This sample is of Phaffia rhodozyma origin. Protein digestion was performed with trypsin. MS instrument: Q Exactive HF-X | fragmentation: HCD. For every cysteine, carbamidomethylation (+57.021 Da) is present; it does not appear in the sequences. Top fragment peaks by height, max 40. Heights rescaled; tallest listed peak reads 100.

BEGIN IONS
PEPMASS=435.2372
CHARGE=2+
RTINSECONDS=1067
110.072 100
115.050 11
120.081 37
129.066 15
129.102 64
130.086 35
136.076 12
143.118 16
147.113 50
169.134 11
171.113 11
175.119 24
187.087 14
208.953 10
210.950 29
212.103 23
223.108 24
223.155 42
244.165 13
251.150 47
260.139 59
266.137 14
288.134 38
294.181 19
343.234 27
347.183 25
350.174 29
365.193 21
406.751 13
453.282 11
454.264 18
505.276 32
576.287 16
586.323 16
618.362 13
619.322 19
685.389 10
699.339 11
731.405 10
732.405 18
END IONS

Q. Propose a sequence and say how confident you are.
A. HLNPNFK (0.99)

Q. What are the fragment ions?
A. 110.072: immonium H; 120.081: immonium F; 129.102: y1-H2O; 130.086: y1-NH3; 147.113: y1; 212.103: internal NP; 223.155: a2; 251.150: b2; 294.181: y2; 347.183: b3-H2O; 365.193: b3; 505.276: y4; 576.287: b5; 619.322: y5; 732.405: y6

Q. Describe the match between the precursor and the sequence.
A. The expected m/z is 435.2350, making the error +5.0 ppm.

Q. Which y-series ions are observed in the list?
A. y1, y2, y4, y5 and y6.